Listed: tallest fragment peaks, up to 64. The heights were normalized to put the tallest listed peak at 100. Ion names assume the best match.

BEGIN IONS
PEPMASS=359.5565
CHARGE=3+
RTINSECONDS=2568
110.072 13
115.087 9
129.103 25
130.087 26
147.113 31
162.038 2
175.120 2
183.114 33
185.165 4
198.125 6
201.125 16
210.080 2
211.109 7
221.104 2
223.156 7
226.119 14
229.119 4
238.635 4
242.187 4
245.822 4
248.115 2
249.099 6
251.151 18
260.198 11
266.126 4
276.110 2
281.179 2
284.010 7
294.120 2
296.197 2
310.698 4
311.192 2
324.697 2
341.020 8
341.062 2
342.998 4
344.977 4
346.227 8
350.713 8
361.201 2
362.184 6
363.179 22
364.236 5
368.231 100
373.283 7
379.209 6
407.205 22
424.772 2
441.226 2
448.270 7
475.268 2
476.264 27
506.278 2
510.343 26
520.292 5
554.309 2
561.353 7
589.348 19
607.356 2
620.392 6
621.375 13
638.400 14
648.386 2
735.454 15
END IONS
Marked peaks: y_1 +K (147.113) | y_2 +L (260.198) | y_3 +L (373.283) | y_4 +H (510.343) | y_5 +Q (638.400) | y_6 +P (735.454) | y_6^2 (368.231) | y_6^3 (245.822) | y_7^2 +I (424.772) | b_2 +EV (229.119) | y_1-18 (129.103) | y_1-17 (130.087) | y_2-18 (242.187) | y_5-17 (621.375) | y_5-17^2 (311.192) | b_2-18 (211.109) | a_2 (201.125) | int. PQ-28 (198.125) | int. HL-28 (223.156) | int. PQ (226.119) | int. HL (251.151) | int. QH (266.126) | int. PQH (363.179) | int. HLL (364.236) | int. QHL (379.209) | int. IPQH (476.264) | int. PQHLL (589.348) | immonium H (110.072)
Matches:
- EVIPQHLLK 99%
Precursor mass error: +8.1 ppm | Share of listed intensity explained: 70% | Bond coverage: 7 of 8 | Source protein: E3 ubiquitin-protein ligase SMURF2 (SMURF2, Q9HAU4) | Species: Homo sapiens | Residues whose order the peaks leave open: E1-V2

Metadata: Organism of origin: Homo sapiens. Frag. method: HCD.